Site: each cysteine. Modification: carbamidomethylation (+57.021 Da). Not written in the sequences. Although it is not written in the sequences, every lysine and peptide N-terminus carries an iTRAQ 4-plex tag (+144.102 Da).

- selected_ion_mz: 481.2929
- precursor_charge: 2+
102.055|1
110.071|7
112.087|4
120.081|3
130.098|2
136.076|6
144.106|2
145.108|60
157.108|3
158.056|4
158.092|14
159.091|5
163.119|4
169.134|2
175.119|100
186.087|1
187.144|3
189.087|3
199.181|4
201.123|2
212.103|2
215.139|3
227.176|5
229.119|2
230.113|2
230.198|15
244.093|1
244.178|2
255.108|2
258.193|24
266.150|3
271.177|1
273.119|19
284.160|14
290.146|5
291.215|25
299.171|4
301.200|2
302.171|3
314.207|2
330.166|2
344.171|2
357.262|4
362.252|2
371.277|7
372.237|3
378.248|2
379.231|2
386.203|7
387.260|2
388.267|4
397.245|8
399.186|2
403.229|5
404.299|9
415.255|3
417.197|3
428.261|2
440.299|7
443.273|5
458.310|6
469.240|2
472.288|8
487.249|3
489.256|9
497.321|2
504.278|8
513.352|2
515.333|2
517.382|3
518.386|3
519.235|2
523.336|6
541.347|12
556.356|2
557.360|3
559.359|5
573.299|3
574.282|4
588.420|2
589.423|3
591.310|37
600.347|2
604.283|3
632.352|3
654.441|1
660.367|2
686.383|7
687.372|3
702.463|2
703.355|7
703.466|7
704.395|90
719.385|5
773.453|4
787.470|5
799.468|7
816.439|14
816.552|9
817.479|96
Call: ILSTIDR 98%
Mods: only the fixed ones; Bond coverage: 6 of 6; Source protein: 26S proteasome regulatory subunit 6B (Psmc4, P54775); Protein positions: 115-121; Taxon: Mus musculus; Neutral mass: 960.571 Da; Residues whose order the peaks leave open: none
Identified fragments: 112.087: Imm-R-NH3, 145.108: tag ion, 157.108: y1-H2O, 158.092: y1-NH3, 175.119: y1, 187.144: internal TI-CO, 189.087: internal ST, 201.123: internal LS, 215.139: internal TI, 229.119: internal ID, 230.198: a1, 258.193: b1, 273.119: y2-NH3, 284.160: internal LST-H2O, 290.146: y2, 302.171: internal LST, 330.166: internal TID, 371.277: b2, 386.203: y3-NH3, 403.229: y3, 415.255: internal LSTI, 417.197: internal STID, 440.299: b3-H2O, 458.310: b3, 472.288: parent-H2O 2+, 487.249: y4-NH3, 504.278: y4, 541.347: b4-H2O, 559.359: b4, 573.299: y5-H2O, 574.282: y5-NH3, 591.310: y5, 686.383: y6-H2O, 687.372: y6-NH3, 704.395: y6, 787.470: b6

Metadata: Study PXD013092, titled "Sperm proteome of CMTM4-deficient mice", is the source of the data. The sample under study is from Mus musculus. Recorded for this sample: material: sperm; itraq mix: Cmtm4 knockout and wild type. The proteins had been digested by trypsin. Instrument for these spectra: Q Exactive.